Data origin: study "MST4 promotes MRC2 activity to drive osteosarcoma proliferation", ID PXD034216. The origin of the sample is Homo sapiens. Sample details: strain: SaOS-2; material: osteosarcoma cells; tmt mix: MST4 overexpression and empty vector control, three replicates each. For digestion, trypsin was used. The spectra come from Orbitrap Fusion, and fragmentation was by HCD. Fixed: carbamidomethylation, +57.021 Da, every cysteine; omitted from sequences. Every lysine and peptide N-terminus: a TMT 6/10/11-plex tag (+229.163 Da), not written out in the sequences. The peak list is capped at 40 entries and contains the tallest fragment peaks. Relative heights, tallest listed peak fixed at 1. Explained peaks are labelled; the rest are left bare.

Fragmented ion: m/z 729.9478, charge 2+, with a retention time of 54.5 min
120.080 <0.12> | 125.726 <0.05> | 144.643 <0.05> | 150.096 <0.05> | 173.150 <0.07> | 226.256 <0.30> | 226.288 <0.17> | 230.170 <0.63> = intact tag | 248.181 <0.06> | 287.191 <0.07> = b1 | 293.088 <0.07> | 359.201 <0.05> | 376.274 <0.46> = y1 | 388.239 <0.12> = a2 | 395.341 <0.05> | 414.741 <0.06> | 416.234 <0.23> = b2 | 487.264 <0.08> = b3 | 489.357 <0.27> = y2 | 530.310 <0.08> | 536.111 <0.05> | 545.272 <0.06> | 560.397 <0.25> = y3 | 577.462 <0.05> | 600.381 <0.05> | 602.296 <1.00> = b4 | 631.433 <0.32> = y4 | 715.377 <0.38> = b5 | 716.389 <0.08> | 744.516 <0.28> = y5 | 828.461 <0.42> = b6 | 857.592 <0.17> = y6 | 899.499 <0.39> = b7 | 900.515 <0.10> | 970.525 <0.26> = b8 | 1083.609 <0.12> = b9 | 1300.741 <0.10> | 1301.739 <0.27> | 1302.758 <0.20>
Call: GEADILAALK - high
PTMs: only the fixed ones; Formula: C60[13C]8H117N13[15N]2O19; Calculated mass: 1457.8859 Da; Error: -3.3 ppm; Matched intensity: 72%; Bonds covered: 9 of 9; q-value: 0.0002; Organism: Homo sapiens; Residues the ladder does not order: none